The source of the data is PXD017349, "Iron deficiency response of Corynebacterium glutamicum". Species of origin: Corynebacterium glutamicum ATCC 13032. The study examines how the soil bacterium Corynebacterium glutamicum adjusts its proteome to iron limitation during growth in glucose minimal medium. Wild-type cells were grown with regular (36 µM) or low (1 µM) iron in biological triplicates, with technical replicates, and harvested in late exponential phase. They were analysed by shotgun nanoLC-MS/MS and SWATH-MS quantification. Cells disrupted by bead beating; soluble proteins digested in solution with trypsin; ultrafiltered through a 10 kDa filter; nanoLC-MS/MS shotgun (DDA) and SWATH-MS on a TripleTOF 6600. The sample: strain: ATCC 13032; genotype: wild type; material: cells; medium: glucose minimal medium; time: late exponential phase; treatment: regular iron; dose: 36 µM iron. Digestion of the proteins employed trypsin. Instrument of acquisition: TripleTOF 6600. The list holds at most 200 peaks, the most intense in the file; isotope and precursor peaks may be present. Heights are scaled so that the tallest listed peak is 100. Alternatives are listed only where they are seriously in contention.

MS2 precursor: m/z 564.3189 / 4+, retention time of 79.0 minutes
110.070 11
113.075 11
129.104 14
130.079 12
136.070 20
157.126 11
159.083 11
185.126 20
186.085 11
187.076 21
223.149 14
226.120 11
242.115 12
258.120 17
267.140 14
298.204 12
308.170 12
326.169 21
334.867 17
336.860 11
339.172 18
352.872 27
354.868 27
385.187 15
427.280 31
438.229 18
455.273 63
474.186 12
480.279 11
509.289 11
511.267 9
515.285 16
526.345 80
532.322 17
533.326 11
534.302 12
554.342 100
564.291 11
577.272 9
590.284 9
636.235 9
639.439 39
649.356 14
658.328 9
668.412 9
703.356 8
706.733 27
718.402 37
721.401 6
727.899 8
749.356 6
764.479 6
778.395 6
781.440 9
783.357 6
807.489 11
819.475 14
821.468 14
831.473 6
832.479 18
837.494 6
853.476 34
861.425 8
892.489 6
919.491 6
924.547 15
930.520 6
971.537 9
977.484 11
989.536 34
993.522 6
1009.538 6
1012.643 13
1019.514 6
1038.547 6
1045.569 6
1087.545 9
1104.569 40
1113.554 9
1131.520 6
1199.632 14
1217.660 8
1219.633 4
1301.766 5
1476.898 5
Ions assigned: y4 at 532.322, y7 +IAD at 831.473, y9 +GT at 989.536, y10 +D at 1104.569, y11 +L at 1217.660, b5 at 455.273, b6 +V at 554.342, y1-H2O at 129.104, y9-H2O at 971.537, y10-NH3 at 1087.545, y11-H2O at 1199.632, b21-H2O++ at 1045.569, a5 at 427.280, a6 at 526.345, y4 M+1 at 533.326
Best candidate: RGGALVLADALLDGTIADQTRK
Probability correct: 90%
Elemental formula: C96H168N30O32
Calculated monoisotopic mass: 2253.2441 Da
Error: +1.1 ppm
Matched intensity: 33%
Backbone bonds with an ion: 7 of 21
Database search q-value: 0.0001
Source protein: Methyltransferase (Cgl1119, Q8NRD3)
Position in protein: 155-176
Protein's organism: Corynebacterium glutamicum
Observed mass: 2253.246 Da
Residues whose order the peaks leave open: R1-L5, L7-L11, G14-T15, I16-D18, Q19-K22